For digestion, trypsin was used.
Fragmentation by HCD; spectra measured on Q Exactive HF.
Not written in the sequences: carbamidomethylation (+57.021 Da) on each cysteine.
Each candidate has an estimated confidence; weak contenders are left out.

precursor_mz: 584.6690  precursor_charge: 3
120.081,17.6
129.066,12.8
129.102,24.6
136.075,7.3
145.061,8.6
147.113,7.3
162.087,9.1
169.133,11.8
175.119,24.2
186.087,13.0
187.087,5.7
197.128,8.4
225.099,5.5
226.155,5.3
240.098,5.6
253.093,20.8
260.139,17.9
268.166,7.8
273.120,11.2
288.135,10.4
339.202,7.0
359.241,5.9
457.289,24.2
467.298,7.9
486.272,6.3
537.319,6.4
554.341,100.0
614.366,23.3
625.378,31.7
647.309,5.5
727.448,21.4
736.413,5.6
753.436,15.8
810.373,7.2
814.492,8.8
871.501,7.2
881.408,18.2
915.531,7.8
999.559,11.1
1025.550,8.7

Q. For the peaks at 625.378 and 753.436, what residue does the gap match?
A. Gap: 128.058 | Match: glutamine (Q) | Residue mass: 128.059

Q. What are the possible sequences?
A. KPVAAFISGQQAPPGKR
How sure: 99%

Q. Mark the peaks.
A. 175.119 -> y1, 457.289 -> y4, 554.341 -> y5, 625.378 -> y6, 753.436 -> y7, 1025.550 -> y10, 226.155 -> b2, 467.298 -> b5, 614.366 -> b6, 727.448 -> b7, 871.501 -> b9, 999.559 -> b10, 537.319 -> y5-NH3, 736.413 -> y7-NH3, 145.061 -> SG internal, 169.133 -> PV-CO internal, 186.087 -> GQ internal, 197.128 -> PV internal, 268.166 -> PVA internal, 273.120 -> SGQ internal, 339.202 -> PVAA internal, 486.272 -> PVAAF internal, 120.081 -> imm F

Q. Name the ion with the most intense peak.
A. m/z 554.341: y5, the last 5 residues (PPGKR), charge 1+.

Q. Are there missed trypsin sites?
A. The peptide has 1, after K16.

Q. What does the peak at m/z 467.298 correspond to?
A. The ion b5 accounts for m/z 467.298: the first 5 residues (KPVAA), charge 1+.

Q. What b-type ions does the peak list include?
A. b2, b5, b6, b7, b9 and b10.